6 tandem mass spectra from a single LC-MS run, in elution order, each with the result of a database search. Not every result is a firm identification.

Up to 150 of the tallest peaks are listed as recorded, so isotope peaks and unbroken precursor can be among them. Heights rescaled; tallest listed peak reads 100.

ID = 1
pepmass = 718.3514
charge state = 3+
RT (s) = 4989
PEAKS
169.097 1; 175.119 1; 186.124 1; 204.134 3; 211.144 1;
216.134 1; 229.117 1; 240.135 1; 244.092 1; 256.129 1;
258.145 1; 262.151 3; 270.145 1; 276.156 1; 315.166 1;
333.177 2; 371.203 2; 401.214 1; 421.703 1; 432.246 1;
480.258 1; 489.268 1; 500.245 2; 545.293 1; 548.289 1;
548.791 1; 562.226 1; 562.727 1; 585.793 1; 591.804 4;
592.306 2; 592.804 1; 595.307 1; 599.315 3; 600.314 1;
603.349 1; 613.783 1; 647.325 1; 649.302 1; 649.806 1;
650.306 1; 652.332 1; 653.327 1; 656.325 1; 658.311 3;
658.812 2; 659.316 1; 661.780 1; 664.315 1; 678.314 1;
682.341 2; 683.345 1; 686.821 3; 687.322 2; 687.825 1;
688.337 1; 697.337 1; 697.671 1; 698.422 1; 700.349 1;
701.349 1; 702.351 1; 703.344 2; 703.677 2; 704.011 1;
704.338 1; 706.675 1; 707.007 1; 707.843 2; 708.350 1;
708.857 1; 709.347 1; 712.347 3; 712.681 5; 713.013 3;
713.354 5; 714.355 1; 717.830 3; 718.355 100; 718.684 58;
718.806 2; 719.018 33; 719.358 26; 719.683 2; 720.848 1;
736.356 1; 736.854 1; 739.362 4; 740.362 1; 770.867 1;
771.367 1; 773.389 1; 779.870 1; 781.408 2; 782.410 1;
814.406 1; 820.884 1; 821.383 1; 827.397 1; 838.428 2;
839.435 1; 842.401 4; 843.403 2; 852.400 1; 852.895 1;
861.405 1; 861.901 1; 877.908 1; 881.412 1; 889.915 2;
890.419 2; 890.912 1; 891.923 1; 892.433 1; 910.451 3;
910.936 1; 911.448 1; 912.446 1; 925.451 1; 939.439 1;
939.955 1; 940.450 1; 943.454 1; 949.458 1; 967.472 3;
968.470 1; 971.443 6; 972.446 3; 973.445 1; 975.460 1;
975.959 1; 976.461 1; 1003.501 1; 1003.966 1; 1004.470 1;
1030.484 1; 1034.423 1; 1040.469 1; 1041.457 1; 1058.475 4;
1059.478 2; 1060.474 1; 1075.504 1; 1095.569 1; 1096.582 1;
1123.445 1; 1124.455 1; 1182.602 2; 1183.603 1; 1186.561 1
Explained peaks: 186.124 y1-H2O, 204.134 y1, 216.134 internal-SK, 229.117 internal-EV, 240.135 internal-KE-H2O, 244.092 internal-NE, 258.145 internal-KE, 315.166 y2-H2O, 333.177 y2, 371.203 b3, 421.703 b7++, 432.246 y3, 489.268 y4, 500.245 b4, 548.289 y9++, 548.791 y9++ isotope, 591.804 y10++, 592.306 y10++ isotope, 592.804 y10++ 2nd isotope, 599.315 b5, 600.314 b5 isotope, 647.325 y11-H2O++, 649.302 b11-H2O++, 649.806 b11-H2O++ isotope, 650.306 b11-H2O++ 2nd isotope, 652.332 y5, 656.325 y11++, 658.311 b11++, 658.812 b11++ isotope, 659.316 b11++ 2nd isotope, 707.843 b12++, 708.350 b12++ isotope, 708.857 b12++ 2nd isotope, 712.347 prec-H2O+++, 712.681 prec-NH3+++, 713.013 prec-NH3+++ isotope, 713.354 b6, 714.355 b6 isotope, 718.355 prec+++, 718.684 prec+++ isotope, 719.018 prec+++ 2nd isotope, 719.358 prec+++ 3rd isotope, 720.848 y12++, 739.362 y6, 740.362 y6 isotope, 814.406 a7, 827.397 y14++, 838.428 y7, 839.435 y7 isotope, 842.401 b7, 843.403 b7 isotope, 852.400 b15-H2O++, 852.895 b15-NH3++, 861.405 b15++, 861.901 b15++ isotope, 910.936 b16++, 943.454 a8, 949.458 y8-H2O, 967.472 y8, 968.470 y8 isotope, 971.443 b8, 972.446 b8 isotope, 973.445 b8 2nd isotope, 975.460 b17++, 975.959 b17++ isotope, 976.461 b17++ 2nd isotope, 1030.484 a9, 1040.469 b9-H2O, 1041.457 b9-NH3, 1058.475 b9, 1059.478 b9 isotope, 1060.474 b9 2nd isotope, 1095.569 y9, 1096.582 y9 isotope, 1182.602 y10, 1183.603 y10 isotope, 1186.561 b10
Interpretation: RVDEVNEESKEVSYGVEK[Carbamidomethyl], 75%
Measured neutral mass: 2152.032 Da

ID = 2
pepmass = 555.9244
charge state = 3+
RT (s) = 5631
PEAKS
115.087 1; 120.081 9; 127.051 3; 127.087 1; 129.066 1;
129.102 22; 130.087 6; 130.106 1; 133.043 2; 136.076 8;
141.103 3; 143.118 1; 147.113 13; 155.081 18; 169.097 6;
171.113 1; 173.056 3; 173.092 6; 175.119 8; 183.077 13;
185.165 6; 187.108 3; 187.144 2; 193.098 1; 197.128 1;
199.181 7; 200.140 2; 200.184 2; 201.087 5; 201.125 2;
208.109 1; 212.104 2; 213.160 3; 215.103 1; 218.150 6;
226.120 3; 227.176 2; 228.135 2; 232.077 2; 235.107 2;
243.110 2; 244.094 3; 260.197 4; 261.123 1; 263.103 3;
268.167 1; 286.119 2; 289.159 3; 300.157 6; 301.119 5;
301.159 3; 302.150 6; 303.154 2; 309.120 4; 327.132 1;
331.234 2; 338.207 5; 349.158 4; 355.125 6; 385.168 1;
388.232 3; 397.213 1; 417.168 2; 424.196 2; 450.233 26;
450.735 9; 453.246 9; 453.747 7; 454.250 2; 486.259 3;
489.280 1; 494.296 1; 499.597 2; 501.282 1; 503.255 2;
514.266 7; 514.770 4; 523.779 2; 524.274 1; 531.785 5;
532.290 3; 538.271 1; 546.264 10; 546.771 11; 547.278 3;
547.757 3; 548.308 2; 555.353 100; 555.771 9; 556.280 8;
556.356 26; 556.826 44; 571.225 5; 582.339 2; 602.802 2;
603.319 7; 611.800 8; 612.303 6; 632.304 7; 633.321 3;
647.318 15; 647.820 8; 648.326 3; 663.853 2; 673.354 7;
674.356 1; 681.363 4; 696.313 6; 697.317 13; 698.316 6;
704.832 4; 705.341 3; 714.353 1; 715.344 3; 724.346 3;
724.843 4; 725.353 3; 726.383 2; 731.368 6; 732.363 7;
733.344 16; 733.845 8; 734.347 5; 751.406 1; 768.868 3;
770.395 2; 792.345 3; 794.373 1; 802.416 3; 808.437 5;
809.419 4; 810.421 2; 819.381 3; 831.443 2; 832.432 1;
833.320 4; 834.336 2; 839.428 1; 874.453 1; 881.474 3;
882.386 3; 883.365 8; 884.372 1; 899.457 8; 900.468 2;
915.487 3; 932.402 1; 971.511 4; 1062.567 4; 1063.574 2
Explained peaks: 120.081 imm. F, 175.119 y1, 286.119 b6++, 289.159 y2, 388.232 y3, 417.168 b8++, 424.196 b5, 489.280 y4, 538.271 y9-H2O++, 571.225 b6, 603.319 y5, 714.353 y6-H2O, 715.344 y6-NH3, 732.363 y6, 831.443 y7, 833.320 b8, 932.402 b9
Interpretation: SHAGAM[Oxidation]FDVENTVNR as its M+2 isotope, 85%
Calculated monoisotopic mass: 1662.7420 Da
Bonds covered: 9 of 14
Measured neutral mass: 1664.751 Da (M+2 peak)
Order not fixed by the main ion series: S1-A5, F7-D8

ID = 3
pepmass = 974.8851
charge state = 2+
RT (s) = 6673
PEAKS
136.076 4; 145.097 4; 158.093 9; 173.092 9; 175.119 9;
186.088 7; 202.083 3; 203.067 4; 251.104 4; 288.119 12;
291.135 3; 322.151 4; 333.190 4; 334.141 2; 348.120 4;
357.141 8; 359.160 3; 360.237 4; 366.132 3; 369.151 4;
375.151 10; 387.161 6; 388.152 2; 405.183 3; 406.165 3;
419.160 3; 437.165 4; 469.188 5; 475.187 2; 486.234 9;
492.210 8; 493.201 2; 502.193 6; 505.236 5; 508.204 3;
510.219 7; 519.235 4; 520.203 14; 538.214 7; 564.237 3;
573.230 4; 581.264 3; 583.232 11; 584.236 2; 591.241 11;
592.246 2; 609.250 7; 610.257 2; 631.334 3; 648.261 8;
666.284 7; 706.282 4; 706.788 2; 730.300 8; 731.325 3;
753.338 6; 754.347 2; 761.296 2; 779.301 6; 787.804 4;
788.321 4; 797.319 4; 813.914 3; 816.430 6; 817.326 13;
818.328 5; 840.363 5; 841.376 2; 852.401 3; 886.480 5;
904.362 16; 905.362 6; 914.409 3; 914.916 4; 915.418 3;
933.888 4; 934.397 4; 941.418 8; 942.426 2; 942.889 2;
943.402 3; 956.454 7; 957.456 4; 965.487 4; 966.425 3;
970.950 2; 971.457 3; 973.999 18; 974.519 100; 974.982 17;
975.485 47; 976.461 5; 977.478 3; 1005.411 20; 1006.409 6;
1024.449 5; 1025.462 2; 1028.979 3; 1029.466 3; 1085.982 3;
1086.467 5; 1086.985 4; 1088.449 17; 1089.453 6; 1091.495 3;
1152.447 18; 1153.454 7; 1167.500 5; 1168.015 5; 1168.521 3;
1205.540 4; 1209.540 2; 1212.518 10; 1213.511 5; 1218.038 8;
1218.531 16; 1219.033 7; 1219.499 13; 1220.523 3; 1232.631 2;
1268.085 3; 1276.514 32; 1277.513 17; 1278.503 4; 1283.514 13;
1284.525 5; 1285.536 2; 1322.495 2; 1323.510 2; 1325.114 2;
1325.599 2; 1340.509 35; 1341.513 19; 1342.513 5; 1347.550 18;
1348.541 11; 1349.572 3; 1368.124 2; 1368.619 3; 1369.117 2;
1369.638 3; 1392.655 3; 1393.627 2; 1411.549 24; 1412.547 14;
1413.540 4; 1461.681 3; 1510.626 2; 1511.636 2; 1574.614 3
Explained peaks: 136.076 imm. Y, 145.097 a2, 158.093 y1-NH3, 173.092 b2, 175.119 y1, 203.067 internal-DS, 251.104 internal-SY, 288.119 b3, 348.120 internal-DSY-H2O, 357.141 b4-H2O, 366.132 internal-DSY, 375.151 b4, 437.165 internal-ADSY, 469.188 y3, 510.219 a5, 520.203 b5-H2O, 538.214 b5, 583.232 y4, 584.236 y4 isotope, 591.241 b6-H2O, 592.246 b6-H2O isotope, 609.250 b6, 610.257 b6 isotope, 648.261 b7-H2O, 706.282 y12++, 706.788 y12++ isotope, 730.300 y5, 779.301 b8-H2O, 787.804 y13++, 797.319 b8, 817.326 y6, 818.328 y6 isotope, 904.362 y7, 905.362 y7 isotope, 1005.411 y8, 1006.409 y8 isotope, 1088.449 y9-CH4SO, 1089.453 y9-CH4SO isotope, 1152.447 y9, 1153.454 y9 isotope, 1219.499 y10-CH4SO, 1276.514 y11-CH4SO, 1277.513 y11-CH4SO isotope, 1322.495 y11-H2O, 1340.509 y11, 1341.513 y11 isotope, 1342.513 y11 2nd isotope, 1347.550 y12-CH4SO, 1411.549 y12, 1412.547 y12 isotope, 1413.540 y12 2nd isotope, 1574.614 y13
Interpretation: TADSYAGMM[Oxidation]TSSFNMM[Dioxidation]R, 50% / TADSYAGMM[Oxidation]TSSFNM[Dioxidation]MR, 40%
Measured neutral mass: 1947.756 Da

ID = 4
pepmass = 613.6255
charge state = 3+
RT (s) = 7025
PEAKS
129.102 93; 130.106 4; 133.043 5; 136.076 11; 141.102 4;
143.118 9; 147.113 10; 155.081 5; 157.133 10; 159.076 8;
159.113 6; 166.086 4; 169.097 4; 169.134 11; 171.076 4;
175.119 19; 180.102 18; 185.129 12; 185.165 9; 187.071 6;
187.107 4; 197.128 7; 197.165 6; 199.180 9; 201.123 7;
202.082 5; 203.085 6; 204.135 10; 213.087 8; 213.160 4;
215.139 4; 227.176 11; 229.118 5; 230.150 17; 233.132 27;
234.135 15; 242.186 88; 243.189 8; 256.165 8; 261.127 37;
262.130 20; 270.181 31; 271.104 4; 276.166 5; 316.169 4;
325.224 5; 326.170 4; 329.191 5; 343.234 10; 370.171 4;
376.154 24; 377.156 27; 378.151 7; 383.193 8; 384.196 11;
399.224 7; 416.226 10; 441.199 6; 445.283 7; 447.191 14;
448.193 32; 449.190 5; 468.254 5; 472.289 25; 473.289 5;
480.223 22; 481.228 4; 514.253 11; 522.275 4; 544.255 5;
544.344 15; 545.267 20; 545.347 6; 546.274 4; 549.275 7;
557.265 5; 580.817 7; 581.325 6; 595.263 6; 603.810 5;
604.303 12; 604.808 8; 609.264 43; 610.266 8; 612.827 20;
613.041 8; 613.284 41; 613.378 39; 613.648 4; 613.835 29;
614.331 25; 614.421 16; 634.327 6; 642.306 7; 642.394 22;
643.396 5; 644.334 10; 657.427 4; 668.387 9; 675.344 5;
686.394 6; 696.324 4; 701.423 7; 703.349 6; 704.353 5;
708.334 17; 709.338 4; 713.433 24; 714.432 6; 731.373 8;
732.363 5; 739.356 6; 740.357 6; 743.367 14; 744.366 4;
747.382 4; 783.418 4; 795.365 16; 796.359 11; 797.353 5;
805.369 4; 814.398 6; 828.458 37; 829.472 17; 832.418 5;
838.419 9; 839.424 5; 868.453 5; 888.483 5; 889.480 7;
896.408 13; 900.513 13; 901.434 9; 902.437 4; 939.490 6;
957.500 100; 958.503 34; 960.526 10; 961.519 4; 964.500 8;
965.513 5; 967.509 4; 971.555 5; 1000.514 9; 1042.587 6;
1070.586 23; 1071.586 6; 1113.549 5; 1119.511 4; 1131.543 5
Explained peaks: 133.043 imm. C(cam), 175.119 y1, 230.150 b2, 325.224 b3-H2O, 329.191 y3-CH4SO, 343.234 b3, 416.226 y4-CH4SO, 480.223 y4, 481.228 y4 isotope, 545.267 y5-CH4SO, 546.274 y5-CH4SO isotope, 557.265 b10-H2O++, 609.264 y5, 610.266 y5 isotope, 644.334 y6-CH4SO, 708.334 y6, 709.338 y6 isotope, 731.373 y7-CH4SO, 783.418 b7, 795.365 y7, 805.369 y14++, 832.418 y8-CH4SO, 896.408 y8, 1131.543 b10
Interpretation: TKLPDLN[Deamidated]C[Carbamidomethyl]TSVESAM[Oxidation]R, 85%
Calculated monoisotopic mass: 1837.8550 Da
Bonds covered: 9 of 15
Measured neutral mass: 1837.855 Da
Order not fixed by the main ion series: T1-K2, P4-N7, S13-M15

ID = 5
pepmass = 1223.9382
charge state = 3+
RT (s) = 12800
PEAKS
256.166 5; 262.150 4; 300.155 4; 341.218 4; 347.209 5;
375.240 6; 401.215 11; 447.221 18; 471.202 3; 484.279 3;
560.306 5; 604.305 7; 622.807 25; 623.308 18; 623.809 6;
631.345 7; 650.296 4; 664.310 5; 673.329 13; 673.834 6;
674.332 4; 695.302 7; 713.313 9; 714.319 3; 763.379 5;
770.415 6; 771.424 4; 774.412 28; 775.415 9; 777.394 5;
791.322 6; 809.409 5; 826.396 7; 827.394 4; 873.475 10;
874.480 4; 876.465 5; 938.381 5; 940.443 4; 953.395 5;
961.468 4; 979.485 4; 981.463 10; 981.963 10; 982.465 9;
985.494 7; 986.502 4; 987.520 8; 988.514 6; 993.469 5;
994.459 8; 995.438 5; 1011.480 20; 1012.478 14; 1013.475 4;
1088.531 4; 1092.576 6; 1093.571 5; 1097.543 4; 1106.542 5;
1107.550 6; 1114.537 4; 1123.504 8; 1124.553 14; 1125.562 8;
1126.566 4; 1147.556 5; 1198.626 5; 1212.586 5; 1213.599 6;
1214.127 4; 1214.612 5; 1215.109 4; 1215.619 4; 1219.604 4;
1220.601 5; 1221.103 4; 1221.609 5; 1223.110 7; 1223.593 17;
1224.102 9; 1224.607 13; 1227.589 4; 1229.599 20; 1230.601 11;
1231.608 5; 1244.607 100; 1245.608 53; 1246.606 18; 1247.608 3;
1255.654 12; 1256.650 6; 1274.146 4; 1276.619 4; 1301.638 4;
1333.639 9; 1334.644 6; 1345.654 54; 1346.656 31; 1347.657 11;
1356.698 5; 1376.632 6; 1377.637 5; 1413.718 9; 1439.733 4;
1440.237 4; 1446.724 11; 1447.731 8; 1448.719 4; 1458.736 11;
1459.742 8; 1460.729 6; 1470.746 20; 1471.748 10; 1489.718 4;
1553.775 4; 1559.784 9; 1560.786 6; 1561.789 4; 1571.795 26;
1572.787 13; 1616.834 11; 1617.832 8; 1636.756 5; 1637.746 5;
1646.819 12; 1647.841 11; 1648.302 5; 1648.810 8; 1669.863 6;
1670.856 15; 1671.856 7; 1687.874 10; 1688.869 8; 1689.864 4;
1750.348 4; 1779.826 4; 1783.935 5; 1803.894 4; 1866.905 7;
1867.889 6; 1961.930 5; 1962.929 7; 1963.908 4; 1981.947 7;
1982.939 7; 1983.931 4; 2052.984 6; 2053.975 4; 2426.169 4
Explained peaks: 262.150 y2, 300.155 internal-IAN[Deamidated], 375.240 y3, 471.202 internal-PC[Carbamidomethyl]NV, 604.305 y5, 622.807 y11++, 623.308 y11++ isotope, 623.809 y11++ 2nd isotope, 673.329 y12++, 673.834 y12++ isotope, 674.332 y12++ 2nd isotope, 774.412 y7, 775.415 y7 isotope, 791.322 b8, 873.475 y8, 874.480 y8 isotope, 938.381 b9, 987.520 y9, 1123.504 b11, 1147.556 y10, 1227.589 y11-NH3, 1244.607 y11, 1245.608 y11 isotope, 1246.606 y11 2nd isotope, 1247.608 y11 3rd isotope, 1333.639 b13, 1334.644 b13 isotope, 1345.654 y12, 1346.656 y12 isotope, 1347.657 y12 2nd isotope, 1439.733 y27++, 1440.237 y27++ isotope, 1446.724 b14, 1447.731 b14 isotope, 1458.736 y13, 1459.742 y13 isotope, 1559.784 y14, 1560.786 y14 isotope, 1561.789 y14 2nd isotope, 1616.834 b16, 1617.832 b16 isotope, 1646.819 y15, 1669.863 b17-H2O, 1670.856 b17-NH3, 1671.856 b17-NH3 isotope, 1687.874 b17, 1688.869 b17 isotope, 1689.864 b17 2nd isotope, 1866.905 y17, 1963.908 y18-H2O, 1981.947 y18, 1982.939 y18 isotope, 1983.931 y18 2nd isotope, 2052.984 y19, 2053.975 y19 isotope
Interpretation: AVGFGDEDFGKPILGIAN[Deamidated]GYSTITPC[Carbamidomethyl]NVGLNDLSR as its M+1 isotope, 90%
Calculated monoisotopic mass: 3667.7828 Da
Bonds covered: 20 of 34
Measured neutral mass: 3668.793 Da (M+1 peak)
Order not fixed by the main ion series: A1-D8, G10-K11, P12-I13, G15-I16, G19-Y20, G29-L30, N31-D32, S34-R35

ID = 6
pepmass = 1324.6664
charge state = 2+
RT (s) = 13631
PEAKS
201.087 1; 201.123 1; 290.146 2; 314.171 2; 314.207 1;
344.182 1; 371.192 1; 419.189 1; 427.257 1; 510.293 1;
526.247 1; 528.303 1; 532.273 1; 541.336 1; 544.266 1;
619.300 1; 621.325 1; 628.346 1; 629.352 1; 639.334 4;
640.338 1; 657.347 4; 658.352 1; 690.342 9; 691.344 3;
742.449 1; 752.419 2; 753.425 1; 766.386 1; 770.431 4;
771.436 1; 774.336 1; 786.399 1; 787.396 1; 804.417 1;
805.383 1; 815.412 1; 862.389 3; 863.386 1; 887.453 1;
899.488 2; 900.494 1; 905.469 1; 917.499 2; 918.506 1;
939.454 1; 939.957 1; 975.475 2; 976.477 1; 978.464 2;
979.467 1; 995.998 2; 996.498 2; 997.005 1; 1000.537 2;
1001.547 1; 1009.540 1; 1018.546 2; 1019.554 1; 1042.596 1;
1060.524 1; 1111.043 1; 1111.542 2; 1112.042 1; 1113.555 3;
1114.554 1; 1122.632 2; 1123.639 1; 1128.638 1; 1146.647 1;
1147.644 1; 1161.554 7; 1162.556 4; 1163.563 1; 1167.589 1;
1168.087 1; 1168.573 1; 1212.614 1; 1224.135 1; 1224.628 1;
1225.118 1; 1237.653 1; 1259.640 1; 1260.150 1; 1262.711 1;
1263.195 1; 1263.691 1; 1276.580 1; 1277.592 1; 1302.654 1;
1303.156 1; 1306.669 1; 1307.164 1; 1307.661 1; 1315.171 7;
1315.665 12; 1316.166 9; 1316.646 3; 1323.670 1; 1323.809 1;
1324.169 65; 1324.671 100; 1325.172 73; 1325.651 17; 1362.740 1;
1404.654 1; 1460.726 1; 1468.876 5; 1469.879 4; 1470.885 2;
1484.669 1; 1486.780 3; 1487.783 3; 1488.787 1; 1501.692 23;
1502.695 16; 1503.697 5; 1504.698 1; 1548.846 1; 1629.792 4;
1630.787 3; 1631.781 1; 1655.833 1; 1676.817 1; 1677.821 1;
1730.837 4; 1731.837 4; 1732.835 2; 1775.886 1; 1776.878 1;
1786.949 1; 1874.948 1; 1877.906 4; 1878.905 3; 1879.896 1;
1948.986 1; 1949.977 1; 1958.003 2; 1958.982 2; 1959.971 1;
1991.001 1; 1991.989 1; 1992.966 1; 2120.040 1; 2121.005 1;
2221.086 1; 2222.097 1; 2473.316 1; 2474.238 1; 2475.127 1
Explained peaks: 201.087 b2, 201.123 internal-SL, 290.146 y2, 314.171 b3, 344.182 internal-LTE, 419.189 y3, 427.257 b4, 510.293 b5-H2O, 528.303 b5, 532.273 y4, 619.300 y5, 629.352 a6, 639.334 b6-H2O, 640.338 b6-H2O isotope, 657.347 b6, 658.352 b6 isotope, 690.342 y6, 691.344 y6 isotope, 752.419 b7-H2O, 753.425 b7-H2O isotope, 770.431 b7, 771.436 b7 isotope, 862.389 y8, 863.386 y8 isotope, 899.488 b8-H2O, 900.494 b8-H2O isotope, 917.499 b8, 918.506 b8 isotope, 939.454 y16++, 939.957 y16++ isotope, 975.475 y9, 976.477 y9 isotope, 995.998 y17++, 996.498 y17++ isotope, 997.005 y17++ 2nd isotope, 1000.537 b9-H2O, 1001.547 b9-H2O isotope, 1018.546 b9, 1019.554 b9 isotope, 1060.524 y18++, 1111.043 y19++, 1111.542 y19++ isotope, 1112.042 y19++ 2nd isotope, 1128.638 b10-H2O, 1146.647 b10, 1147.644 b10 isotope, 1161.554 y10, 1162.556 y10 isotope, 1163.563 y10 2nd isotope, 1167.589 y20++, 1168.087 y20++ isotope, 1224.135 y21++, 1224.628 y21++ isotope, 1259.640 y22++, 1260.150 y22++ isotope, 1276.580 y11, 1277.592 y11 isotope, 1315.171 prec-H2O++, 1315.665 prec-NH3++, 1316.166 prec-NH3++ isotope, 1324.169 prec++, 1324.671 prec++ isotope, 1325.172 prec++ 2nd isotope, 1404.654 y12, 1484.669 y13-NH3, 1486.780 b13, 1487.783 b13 isotope, 1488.787 b13 2nd isotope, 1501.692 y13, 1502.695 y13 isotope, 1503.697 y13 2nd isotope, 1504.698 y13 3rd isotope, 1629.792 y14, 1630.787 y14 isotope, 1631.781 y14 2nd isotope, 1655.833 b14-NH3, 1730.837 y15, 1731.837 y15 isotope, 1732.835 y15 2nd isotope, 1877.906 y16, 1878.905 y16 isotope, 1879.896 y16 2nd isotope, 1958.003 b17, 1991.001 y17, 1991.989 y17 isotope, 2120.040 y18, 2221.086 y19, 2222.097 y19 isotope
Interpretation: EALLTELFTKPQDWLGDASLEDR as its M+1 isotope, 99%
Calculated monoisotopic mass: 2646.3177 Da
Bonds covered: 20 of 22
Measured neutral mass: 2647.318 Da (M+1 peak)
Order not fixed by the main ion series: G16-D17, D22-R23

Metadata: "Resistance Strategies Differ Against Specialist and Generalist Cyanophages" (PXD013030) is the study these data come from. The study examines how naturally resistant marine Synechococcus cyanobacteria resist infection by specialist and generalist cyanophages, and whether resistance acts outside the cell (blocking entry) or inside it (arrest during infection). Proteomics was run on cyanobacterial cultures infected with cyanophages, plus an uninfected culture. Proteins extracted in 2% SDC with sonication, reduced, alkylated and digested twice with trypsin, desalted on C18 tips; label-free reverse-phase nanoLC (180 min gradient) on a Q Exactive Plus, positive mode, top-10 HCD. Sample conditions: organism: Synechococcus; treatment: cyanophage infection. The protease used was trypsin. Fragmentation mode: HCD.